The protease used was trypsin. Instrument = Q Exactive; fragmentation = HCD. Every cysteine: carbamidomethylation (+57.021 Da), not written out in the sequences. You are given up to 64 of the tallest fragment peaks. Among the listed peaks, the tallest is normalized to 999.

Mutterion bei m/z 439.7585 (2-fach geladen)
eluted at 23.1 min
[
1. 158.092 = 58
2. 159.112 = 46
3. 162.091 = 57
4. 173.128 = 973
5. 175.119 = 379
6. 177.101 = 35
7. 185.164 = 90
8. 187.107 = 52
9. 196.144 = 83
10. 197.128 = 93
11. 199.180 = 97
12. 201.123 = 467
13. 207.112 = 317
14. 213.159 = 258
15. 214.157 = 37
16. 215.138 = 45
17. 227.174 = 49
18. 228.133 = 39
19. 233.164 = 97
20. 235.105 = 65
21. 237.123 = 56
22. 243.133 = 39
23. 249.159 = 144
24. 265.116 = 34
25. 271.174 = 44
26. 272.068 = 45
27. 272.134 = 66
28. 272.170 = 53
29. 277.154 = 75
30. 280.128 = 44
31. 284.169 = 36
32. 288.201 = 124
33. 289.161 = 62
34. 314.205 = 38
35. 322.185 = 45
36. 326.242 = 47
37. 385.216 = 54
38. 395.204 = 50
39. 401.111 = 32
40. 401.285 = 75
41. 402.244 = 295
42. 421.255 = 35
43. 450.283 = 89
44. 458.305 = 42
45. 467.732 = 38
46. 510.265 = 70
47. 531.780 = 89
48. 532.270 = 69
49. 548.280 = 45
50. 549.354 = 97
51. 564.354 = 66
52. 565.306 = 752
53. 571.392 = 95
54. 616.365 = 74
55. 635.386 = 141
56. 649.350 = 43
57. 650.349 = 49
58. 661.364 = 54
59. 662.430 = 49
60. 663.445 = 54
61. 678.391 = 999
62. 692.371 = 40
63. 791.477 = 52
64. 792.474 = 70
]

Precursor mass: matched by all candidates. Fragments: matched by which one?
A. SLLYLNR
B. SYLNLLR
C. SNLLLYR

A
The counts of b and y ions that match are 8 for A, 4 for B and 3 for C.

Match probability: 0.99
Annotated peaks: 175.119 y1; 289.161 y2; 402.244 y3; 565.306 y4; 678.391 y5; 791.477 y6; 201.123 b2; 314.205 b3; 158.092 y1-NH3; 272.134 y2-NH3; 385.216 y3-NH3; 548.280 y4-NH3; 661.364 y5-NH3; 173.128 a2; 199.180 LL-CO internal; 227.174 LL internal; 228.133 LN internal; 249.159 LY-CO internal; 277.154 LY internal